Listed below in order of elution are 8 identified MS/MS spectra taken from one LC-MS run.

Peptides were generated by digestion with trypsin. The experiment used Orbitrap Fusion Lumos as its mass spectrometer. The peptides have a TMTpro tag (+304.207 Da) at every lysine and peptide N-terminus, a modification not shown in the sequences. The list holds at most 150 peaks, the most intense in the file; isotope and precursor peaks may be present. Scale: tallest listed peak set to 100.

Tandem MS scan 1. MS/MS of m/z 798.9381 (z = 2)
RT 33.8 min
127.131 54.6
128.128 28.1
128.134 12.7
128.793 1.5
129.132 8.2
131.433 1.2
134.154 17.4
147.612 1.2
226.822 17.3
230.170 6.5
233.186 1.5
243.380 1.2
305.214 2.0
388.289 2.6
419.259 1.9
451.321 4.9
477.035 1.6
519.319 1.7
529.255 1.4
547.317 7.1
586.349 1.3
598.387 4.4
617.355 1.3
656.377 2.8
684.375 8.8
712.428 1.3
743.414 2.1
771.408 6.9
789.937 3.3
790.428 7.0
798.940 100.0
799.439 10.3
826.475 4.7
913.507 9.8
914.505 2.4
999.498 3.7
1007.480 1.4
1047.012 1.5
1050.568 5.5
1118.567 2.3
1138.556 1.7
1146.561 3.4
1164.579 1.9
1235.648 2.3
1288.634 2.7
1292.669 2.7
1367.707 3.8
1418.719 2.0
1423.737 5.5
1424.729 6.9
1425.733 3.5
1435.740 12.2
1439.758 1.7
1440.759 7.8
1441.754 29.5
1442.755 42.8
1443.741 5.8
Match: GGQHSGGNFK [very strong]
Error: -3.1 ppm | Matched intensity: 65% | Measured neutral mass: 1595.862 Da
Peaks accounted for: 127.131 is reporter ion | 128.128 is reporter ion | 128.134 is reporter ion | 129.132 is reporter ion | 134.154 is reporter ion | 305.214 is intact tag | 419.259 is b2 | 451.321 is y1 | 519.319 is a3 | 547.317 is b3 | 598.387 is y2 | 656.377 is a4 | 684.375 is b4 | 712.428 is y3 | 743.414 is a5 | 771.408 is b5 | 789.937 is p-H2O^2 | 790.428 is p-NH3^2 | 798.940 is p^2 | 799.439 is p^2+i | 826.475 is y5 | 913.507 is y6 | 914.505 is y6+i | 999.498 is b8 | 1050.568 is y7 | 1118.567 is a9 | 1146.561 is b9 | 1235.648 is y9

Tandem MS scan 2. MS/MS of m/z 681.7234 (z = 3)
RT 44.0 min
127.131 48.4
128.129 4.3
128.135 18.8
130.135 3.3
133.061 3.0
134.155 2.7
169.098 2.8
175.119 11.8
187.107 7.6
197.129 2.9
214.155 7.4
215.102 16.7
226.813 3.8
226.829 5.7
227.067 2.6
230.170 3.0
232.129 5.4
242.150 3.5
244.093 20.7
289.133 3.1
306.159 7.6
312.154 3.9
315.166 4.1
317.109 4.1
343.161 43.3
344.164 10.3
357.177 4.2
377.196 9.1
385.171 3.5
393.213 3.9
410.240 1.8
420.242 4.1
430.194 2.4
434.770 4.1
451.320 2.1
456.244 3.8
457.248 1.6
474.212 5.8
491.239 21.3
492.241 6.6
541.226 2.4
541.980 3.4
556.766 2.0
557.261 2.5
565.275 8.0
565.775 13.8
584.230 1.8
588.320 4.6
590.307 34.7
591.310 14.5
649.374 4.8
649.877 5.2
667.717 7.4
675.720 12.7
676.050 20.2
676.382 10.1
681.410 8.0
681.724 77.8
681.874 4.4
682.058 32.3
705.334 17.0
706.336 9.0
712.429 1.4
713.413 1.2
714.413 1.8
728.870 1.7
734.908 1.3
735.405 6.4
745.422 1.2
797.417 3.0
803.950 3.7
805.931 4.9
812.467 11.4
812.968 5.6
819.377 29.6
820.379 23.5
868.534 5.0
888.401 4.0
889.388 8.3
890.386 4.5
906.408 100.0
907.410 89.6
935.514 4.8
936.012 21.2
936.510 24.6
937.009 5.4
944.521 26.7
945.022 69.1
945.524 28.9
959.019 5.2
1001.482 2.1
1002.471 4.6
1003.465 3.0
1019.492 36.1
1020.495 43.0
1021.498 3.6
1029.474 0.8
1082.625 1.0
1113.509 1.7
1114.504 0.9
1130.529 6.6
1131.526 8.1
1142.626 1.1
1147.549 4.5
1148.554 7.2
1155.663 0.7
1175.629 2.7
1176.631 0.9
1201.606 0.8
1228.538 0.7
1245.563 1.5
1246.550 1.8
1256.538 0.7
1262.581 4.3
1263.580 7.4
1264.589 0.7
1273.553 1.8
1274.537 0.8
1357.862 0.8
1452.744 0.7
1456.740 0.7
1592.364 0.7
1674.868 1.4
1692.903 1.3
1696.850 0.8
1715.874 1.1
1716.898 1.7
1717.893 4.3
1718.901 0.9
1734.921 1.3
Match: DVATGGRVDRFNK [strong]
Error: -1.7 ppm | Matched intensity: 26% | Measured neutral mass: 2042.148 Da
Peaks accounted for: 127.131 is reporter ion | 128.129 is reporter ion | 128.135 is reporter ion | 130.135 is reporter ion | 134.155 is reporter ion | 420.242 is b1 | 434.770 is y4^2 | 451.320 is y1 | 541.980 is y12^3 | 588.320 is b9^2 | 675.720 is p-H2O^3 | 676.050 is p-NH3^3 | 676.382 is p-NH3^3+i | 681.724 is p^3 | 682.058 is p^3+i | 712.429 is y3 | 803.950 is y12-NH3^2 | 812.467 is y12^2 | 812.968 is y12^2+i | 868.534 is y4 | 944.521 is b7-NH3 | 945.524 is b7-NH3+i | 1082.625 is y6 | 1175.629 is b9 | 1176.631 is b9+i

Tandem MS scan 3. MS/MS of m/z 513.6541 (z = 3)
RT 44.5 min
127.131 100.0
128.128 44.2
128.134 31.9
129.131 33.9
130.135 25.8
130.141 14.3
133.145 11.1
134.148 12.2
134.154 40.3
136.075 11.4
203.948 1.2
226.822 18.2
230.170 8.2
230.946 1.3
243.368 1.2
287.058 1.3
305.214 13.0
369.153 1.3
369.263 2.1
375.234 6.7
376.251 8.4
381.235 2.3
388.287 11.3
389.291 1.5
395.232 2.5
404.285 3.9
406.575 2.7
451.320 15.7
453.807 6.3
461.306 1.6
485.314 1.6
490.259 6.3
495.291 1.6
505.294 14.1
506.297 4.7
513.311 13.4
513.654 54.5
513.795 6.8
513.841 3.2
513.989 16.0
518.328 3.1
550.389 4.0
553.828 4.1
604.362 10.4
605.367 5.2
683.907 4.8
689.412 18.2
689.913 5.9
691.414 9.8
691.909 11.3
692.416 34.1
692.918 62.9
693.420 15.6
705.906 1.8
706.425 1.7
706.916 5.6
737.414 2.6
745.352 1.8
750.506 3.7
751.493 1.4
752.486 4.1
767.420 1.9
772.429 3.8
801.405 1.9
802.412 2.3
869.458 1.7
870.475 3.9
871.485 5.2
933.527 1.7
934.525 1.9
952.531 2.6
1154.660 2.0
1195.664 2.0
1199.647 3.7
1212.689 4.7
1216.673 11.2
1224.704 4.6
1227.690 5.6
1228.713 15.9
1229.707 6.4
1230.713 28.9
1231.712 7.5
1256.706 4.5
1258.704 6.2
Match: VNDRVTVK [strong]
Error: -2.1 ppm | Matched intensity: 49% | Measured neutral mass: 1537.940 Da
Peaks accounted for: 127.131 is reporter ion | 128.128 is reporter ion | 128.134 is reporter ion | 129.131 is reporter ion | 130.135 is reporter ion | 130.141 is reporter ion | 133.145 is reporter ion | 134.148 is reporter ion | 134.154 is reporter ion | 305.214 is intact tag | 395.232 is b4^2 | 404.285 is b1 | 451.320 is y1 | 453.807 is y5^2 | 495.291 is b6^2 | 513.654 is p^3 | 513.989 is p^3+i | 518.328 is b2 | 550.389 is y2 | 750.506 is y4 | 772.429 is b4-NH3

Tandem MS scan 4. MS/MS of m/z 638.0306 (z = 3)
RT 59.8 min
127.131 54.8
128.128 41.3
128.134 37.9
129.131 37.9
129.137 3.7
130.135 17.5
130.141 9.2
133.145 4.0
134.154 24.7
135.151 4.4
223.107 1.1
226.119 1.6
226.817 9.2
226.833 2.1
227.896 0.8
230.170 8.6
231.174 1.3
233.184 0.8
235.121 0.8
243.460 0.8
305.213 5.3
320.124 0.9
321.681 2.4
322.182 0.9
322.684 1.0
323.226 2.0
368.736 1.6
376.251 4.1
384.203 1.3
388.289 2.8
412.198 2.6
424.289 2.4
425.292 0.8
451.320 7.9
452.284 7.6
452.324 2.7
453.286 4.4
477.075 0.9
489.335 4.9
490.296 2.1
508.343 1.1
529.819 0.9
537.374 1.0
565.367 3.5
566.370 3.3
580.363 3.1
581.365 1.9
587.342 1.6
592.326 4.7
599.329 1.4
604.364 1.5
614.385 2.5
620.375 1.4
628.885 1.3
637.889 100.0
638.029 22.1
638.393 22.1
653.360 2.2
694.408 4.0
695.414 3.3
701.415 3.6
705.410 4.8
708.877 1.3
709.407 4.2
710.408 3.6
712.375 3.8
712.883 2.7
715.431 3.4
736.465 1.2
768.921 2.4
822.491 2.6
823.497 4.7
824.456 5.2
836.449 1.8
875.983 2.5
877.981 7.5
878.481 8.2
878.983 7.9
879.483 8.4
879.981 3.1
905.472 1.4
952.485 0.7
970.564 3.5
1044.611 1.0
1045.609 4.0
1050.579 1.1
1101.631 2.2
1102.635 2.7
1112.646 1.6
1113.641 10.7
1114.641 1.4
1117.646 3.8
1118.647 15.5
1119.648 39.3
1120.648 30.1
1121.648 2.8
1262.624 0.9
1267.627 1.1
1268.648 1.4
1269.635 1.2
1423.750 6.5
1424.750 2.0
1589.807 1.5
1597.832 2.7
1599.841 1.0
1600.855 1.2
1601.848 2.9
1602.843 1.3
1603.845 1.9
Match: ALPEFAQDKER [strong]
Error: -0.6 ppm | Matched intensity: 41% | Measured neutral mass: 1911.070 Da
Peaks accounted for: 127.131 is reporter ion | 128.128 is reporter ion | 128.134 is reporter ion | 129.131 is reporter ion | 129.137 is reporter ion | 130.135 is reporter ion | 130.141 is reporter ion | 133.145 is reporter ion | 134.154 is reporter ion | 135.151 is reporter ion | 305.213 is intact tag | 368.736 is y3^2 | 376.251 is b1 | 489.335 is b2 | 599.329 is y7^2 | 638.029 is p^3 | 712.375 is y9^2 | 712.883 is y9^2+i | 715.431 is b4 | 736.465 is y3 | 768.921 is y10^2 | 1050.579 is y6 | 1423.750 is y9 | 1424.750 is y9+i

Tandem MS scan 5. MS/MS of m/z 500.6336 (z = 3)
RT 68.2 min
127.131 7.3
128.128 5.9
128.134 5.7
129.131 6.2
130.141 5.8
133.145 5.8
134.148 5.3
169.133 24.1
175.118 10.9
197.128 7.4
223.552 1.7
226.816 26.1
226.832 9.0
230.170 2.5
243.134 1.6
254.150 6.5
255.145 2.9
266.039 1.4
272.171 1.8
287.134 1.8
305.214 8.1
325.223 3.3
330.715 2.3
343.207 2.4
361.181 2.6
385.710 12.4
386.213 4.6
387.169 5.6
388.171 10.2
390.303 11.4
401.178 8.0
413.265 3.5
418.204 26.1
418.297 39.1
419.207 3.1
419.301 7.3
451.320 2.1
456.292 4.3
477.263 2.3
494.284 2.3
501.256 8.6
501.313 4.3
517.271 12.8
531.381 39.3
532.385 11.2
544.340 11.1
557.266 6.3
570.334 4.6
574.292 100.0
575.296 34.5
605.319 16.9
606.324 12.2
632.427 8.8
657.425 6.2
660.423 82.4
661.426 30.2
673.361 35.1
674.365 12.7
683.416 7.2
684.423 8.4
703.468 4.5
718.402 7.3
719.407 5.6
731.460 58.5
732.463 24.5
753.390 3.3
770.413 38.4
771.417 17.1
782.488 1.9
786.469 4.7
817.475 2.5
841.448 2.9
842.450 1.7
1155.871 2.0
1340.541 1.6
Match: DGQIVLNIAPR [strong]
Error: -0.2 ppm | Matched intensity: 14% | Measured neutral mass: 1498.879 Da
Peaks accounted for: 127.131 is reporter ion | 128.128 is reporter ion | 128.134 is reporter ion | 129.131 is reporter ion | 130.141 is reporter ion | 133.145 is reporter ion | 134.148 is reporter ion | 175.118 is y1 | 255.145 is y2-NH3 | 272.171 is y2 | 305.214 is intact tag | 343.207 is y3 | 456.292 is y4 | 477.263 is b2 | 570.334 is y5 | 605.319 is b3 | 606.324 is b3+i | 683.416 is y6 | 718.402 is b4 | 719.407 is b4+i | 782.488 is y7 | 817.475 is b5
Likely co-fragmented peptide: LLEAPVGVGGER, 3+, precursor 500.96. Ions: 361.181 is y3 | 418.204 is y4 | 517.271 is y5 | 531.381 is b2 | 574.292 is y6 | 660.423 is b3 | 673.361 is y7 | 731.460 is b4 | 770.413 is y8 | 841.448 is y9

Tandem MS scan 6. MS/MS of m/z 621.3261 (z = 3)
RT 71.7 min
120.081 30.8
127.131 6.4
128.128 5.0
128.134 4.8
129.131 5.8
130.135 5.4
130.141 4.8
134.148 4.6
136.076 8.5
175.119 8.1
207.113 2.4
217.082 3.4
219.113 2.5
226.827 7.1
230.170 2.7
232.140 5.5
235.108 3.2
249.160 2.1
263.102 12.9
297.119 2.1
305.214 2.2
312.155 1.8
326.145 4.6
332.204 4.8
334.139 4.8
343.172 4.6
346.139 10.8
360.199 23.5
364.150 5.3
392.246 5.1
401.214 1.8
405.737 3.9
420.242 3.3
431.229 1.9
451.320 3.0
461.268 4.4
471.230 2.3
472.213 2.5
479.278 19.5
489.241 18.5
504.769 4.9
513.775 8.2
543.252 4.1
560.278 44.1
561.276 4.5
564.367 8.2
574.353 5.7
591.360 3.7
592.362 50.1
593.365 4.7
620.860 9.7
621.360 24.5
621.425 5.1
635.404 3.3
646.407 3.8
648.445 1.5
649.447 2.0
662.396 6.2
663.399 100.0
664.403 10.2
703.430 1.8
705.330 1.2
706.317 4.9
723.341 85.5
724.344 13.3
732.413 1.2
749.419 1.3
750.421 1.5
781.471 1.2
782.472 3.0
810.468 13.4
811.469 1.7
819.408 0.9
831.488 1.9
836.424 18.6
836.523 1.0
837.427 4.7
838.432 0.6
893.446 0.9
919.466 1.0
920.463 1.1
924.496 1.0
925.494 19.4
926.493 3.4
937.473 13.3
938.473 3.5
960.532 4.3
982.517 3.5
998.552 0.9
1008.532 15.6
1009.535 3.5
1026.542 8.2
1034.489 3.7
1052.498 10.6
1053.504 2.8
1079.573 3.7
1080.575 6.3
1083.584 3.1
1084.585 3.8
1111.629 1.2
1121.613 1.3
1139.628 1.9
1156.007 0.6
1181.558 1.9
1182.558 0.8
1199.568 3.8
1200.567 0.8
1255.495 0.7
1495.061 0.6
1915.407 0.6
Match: SSLAFDTLYAEGQR [very strong]
Error: +1.2 ppm | Matched intensity: 82% | Measured neutral mass: 1860.956 Da
Peaks accounted for: 120.081 is immonium F | 127.131 is reporter ion | 128.128 is reporter ion | 128.134 is reporter ion | 129.131 is reporter ion | 130.135 is reporter ion | 130.141 is reporter ion | 134.148 is reporter ion | 136.076 is immonium Y | 175.119 is y1 | 207.113 is YA-CO internal | 217.082 is DT internal | 219.113 is AF internal | 235.108 is YA internal | 263.102 is FD internal | 305.214 is intact tag | 334.139 is AFD internal | 343.172 is y3-NH3 | 346.139 is FDT-H2O internal | 360.199 is y3 | 364.150 is FDT internal | 392.246 is b1 | 461.268 is b2-H2O | 471.230 is y4-H2O | 472.213 is y4-NH3 | 479.278 is b2 | 489.241 is y4 | 543.252 is y5-NH3 | 560.278 is y5 | 561.276 is y5+i | 564.367 is a3 | 574.353 is b3-H2O | 592.362 is b3 | 593.365 is b3+i | 635.404 is a4 | 663.399 is b4 | 664.403 is b4+i | 705.330 is y6-H2O | 706.317 is y6-NH3 | 723.341 is y6 | 724.344 is y6+i | 782.472 is a5 | 810.468 is b5 | 811.469 is b5+i | 836.424 is y7 | 837.427 is y7+i | 838.432 is y7+2i | 919.466 is y8-H2O | 920.463 is y8-H2O+i | 925.494 is b6 | 926.493 is b6+i | 937.473 is y8 | 938.473 is y8+i | 998.552 is a7 | 1008.532 is b7-H2O | 1009.535 is b7-H2O+i | 1026.542 is b7 | 1034.489 is y9-H2O | 1052.498 is y9 | 1053.504 is y9+i | 1111.629 is a8 | 1121.613 is b8-H2O | 1139.628 is b8 | 1181.558 is y10-H2O | 1182.558 is y10-H2O+i | 1199.568 is y10 | 1200.567 is y10+i

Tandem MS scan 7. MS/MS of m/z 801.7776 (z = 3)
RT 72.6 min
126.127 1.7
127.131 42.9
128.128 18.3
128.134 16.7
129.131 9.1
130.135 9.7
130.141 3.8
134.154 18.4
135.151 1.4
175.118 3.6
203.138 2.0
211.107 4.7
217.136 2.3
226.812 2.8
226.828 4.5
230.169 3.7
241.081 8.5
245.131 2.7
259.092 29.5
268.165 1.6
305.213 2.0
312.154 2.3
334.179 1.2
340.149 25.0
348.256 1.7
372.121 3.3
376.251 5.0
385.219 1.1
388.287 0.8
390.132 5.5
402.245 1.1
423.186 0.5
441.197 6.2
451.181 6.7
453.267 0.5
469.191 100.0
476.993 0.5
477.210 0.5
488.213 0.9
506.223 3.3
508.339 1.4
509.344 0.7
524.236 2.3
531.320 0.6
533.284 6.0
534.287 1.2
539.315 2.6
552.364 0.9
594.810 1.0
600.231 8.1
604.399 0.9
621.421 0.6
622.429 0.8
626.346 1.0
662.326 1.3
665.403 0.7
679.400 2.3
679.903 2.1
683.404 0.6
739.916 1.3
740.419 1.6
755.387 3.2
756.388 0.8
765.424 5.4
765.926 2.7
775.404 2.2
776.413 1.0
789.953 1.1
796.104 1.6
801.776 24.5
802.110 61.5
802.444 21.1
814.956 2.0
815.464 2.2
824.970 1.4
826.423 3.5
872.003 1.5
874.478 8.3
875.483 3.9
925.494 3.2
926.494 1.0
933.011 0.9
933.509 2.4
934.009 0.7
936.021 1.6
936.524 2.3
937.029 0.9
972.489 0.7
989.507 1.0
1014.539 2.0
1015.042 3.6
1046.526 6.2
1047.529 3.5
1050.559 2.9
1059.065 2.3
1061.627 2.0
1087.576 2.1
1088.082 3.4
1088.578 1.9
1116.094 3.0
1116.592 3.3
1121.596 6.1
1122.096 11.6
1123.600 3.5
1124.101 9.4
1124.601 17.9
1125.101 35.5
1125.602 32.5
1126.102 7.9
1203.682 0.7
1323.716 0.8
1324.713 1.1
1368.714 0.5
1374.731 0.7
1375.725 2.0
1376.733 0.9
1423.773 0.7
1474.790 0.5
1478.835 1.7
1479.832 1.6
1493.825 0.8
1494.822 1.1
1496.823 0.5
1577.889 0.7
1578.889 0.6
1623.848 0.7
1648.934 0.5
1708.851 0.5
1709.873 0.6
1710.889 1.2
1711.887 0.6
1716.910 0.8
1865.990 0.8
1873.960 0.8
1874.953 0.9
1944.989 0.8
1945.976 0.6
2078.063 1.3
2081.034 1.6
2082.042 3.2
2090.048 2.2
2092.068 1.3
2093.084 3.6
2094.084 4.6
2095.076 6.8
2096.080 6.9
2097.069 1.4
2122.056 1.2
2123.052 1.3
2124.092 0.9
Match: AYSEAVKGDVLEMNIR [very strong]
Error: -0.6 ppm | Matched intensity: 43% | Measured neutral mass: 2402.311 Da
Peaks accounted for: 126.127 is reporter ion | 127.131 is reporter ion | 128.128 is reporter ion | 128.134 is reporter ion | 129.131 is reporter ion | 130.135 is reporter ion | 130.141 is reporter ion | 134.154 is reporter ion | 135.151 is reporter ion | 175.118 is y1 | 305.213 is intact tag | 348.256 is a1 | 376.251 is b1 | 385.219 is y3-NH3 | 402.245 is y3 | 533.284 is y4 | 534.287 is y4+i | 539.315 is b2 | 626.346 is b3 | 662.326 is y5 | 679.400 is b7^2 | 679.903 is b7^2+i | 739.916 is y10^2 | 740.419 is y10^2+i | 755.387 is b4 | 756.388 is b4+i | 765.424 is b9^2 | 765.926 is b9^2+i | 775.404 is y6 | 776.413 is y6+i | 796.104 is p-NH3^3 | 801.776 is p^3 | 802.110 is p^3+i | 802.444 is p^3+2i | 814.956 is b10^2 | 815.464 is b10^2+i | 824.970 is y12^2 | 826.423 is b5 | 874.478 is y7 | 875.483 is y7+i | 925.494 is b6 | 926.494 is b6+i | 933.011 is y14^2 | 936.021 is b12^2 | 936.524 is b12^2+i | 937.029 is b12^2+2i | 989.507 is y8 | 1014.539 is y15^2 | 1015.042 is y15^2+i | 1046.526 is y9 | 1047.529 is y9+i | 1478.835 is y10 | 1479.832 is y10+i | 1577.889 is y11 | 1578.889 is y11+i | 1648.934 is y12

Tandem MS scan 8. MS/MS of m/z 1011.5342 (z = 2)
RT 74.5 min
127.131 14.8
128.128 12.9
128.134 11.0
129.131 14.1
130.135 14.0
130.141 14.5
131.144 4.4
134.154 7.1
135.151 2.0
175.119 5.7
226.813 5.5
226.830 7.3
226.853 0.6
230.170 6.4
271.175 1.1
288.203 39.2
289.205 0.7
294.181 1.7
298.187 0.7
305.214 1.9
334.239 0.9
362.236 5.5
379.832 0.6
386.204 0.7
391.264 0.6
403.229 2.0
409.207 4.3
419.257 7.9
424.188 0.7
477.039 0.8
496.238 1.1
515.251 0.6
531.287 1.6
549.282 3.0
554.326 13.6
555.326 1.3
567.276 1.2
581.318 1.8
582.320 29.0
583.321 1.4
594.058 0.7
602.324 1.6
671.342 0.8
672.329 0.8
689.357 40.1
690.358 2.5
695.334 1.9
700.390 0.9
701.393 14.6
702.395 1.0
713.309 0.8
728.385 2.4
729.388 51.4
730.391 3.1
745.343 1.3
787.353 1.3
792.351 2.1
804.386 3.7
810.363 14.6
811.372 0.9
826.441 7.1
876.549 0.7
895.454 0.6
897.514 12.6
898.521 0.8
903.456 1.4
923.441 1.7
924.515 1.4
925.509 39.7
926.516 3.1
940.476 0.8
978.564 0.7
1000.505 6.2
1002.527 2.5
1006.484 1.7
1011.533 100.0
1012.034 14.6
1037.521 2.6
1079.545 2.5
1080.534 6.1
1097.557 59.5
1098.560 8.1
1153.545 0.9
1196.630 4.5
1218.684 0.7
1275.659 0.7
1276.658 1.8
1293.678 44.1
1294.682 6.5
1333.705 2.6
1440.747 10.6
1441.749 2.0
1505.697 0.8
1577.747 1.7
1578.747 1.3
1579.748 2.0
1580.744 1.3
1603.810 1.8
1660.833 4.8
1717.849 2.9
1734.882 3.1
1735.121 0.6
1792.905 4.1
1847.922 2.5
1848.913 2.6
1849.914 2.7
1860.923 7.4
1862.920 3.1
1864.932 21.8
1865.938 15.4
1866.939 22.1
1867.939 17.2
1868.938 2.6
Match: GGYFPVPPVDSAQDIR [very strong]
Error: -0.2 ppm | Matched intensity: 80% | Measured neutral mass: 2021.054 Da
Peaks accounted for: 127.131 is reporter ion | 128.128 is reporter ion | 128.134 is reporter ion | 129.131 is reporter ion | 130.135 is reporter ion | 130.141 is reporter ion | 131.144 is reporter ion | 134.154 is reporter ion | 135.151 is reporter ion | 175.119 is y1 | 271.175 is y2-NH3 | 288.203 is y2 | 289.205 is y2+i | 294.181 is PVP internal | 305.214 is intact tag | 334.239 is a1 | 362.236 is b1 | 386.204 is y3-NH3 | 391.264 is a2 | 403.229 is y3 | 409.207 is PPVD internal | 419.257 is b2 | 496.238 is PPVDS internal | 531.287 is y4 | 549.282 is y10^2 | 554.326 is a3 | 555.326 is a3+i | 567.276 is PPVDSA internal | 582.320 is b3 | 583.321 is b3+i | 602.324 is y5 | 671.342 is y6-H2O | 672.329 is y6-NH3 | 689.357 is y6 | 690.358 is y6+i | 701.393 is a4 | 702.395 is a4+i | 729.388 is b4 | 730.391 is b4+i | 787.353 is y7-NH3 | 804.386 is y7 | 826.441 is b5 | 897.514 is a6 | 898.521 is a6+i | 903.456 is y8 | 925.509 is b6 | 926.516 is b6+i | 1000.505 is y9 | 1002.527 is p-H2O^2 | 1011.533 is p^2 | 1012.034 is p^2+i | 1079.545 is y10-H2O | 1080.534 is y10-NH3 | 1097.557 is y10 | 1098.560 is y10+i | 1196.630 is y11 | 1218.684 is b9 | 1275.659 is y12-H2O | 1276.658 is y12-NH3 | 1293.678 is y12 | 1294.682 is y12+i | 1333.705 is b10 | 1440.747 is y13 | 1441.749 is y13+i | 1603.810 is y14 | 1660.833 is y15 | 1717.849 is b14-NH3